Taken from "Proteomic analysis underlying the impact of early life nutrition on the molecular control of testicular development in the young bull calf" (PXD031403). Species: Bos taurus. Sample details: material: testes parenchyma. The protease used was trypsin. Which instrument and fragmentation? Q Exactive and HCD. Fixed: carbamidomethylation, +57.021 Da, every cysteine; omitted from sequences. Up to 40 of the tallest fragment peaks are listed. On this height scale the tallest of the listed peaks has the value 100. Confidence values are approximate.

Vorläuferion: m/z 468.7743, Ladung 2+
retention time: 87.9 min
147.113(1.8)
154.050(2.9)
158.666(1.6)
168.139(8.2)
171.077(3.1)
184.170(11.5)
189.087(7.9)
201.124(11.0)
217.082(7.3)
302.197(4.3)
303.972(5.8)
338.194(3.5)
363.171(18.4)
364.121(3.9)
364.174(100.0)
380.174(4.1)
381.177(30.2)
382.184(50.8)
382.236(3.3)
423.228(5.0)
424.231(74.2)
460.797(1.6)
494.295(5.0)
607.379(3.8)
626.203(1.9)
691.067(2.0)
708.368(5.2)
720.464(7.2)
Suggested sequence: SELLSFLK
Confidence: probable
Mods: none; Molecular formula: C44H73N9O13; Calculated mass: 935.5328 Da; Error: +1.3 ppm; Cleavages seen: 4 of 7; Protein: INTS8 protein (INTS8, A5PJS8); Location: 755-762
Ions assigned: 147.113 [y1], 494.295 [y4], 607.379 [y5], 720.464 [y6], 217.082 [b2], 189.087 [a2]